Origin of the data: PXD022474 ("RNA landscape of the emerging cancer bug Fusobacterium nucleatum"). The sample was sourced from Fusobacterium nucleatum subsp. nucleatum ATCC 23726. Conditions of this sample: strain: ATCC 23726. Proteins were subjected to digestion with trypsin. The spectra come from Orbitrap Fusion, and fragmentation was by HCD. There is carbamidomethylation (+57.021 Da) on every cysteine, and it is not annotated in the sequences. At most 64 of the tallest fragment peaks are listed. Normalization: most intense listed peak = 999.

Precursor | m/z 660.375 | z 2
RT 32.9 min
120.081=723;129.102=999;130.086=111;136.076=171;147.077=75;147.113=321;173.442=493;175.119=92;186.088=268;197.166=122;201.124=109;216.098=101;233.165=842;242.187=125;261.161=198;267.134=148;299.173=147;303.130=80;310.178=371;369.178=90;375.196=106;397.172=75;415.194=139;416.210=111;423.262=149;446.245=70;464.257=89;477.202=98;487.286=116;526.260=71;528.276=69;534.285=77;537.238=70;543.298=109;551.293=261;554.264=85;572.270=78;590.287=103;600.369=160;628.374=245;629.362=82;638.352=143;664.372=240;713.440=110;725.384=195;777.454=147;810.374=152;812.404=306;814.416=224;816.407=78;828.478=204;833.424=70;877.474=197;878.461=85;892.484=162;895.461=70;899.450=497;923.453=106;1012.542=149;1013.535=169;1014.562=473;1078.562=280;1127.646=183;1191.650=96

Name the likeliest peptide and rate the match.
KLWDILSGM[+15.9949]LK (prob. 0.99)

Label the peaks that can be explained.
ion	m/z
y1-H2O	129.102
y9-CH4SO	1014.562
y1	147.113
y9	1078.562
y5	551.293
p-CH4SO++	628.374
y6	664.372
y10-CH4SO	1127.646
y8	892.484
y7	777.454
b2	242.187
y5-CH4SO	487.286
y1-NH3	130.086
b4	543.298
y10	1191.650
y4	464.257
b4-NH3	526.260
y4-H2O	446.245

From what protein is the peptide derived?
Formate acetyltransferase (pflB, D5RDZ7), residues 45 to 55.

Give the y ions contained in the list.
y1, y4, y5, y6, y7, y8, y9 and y10.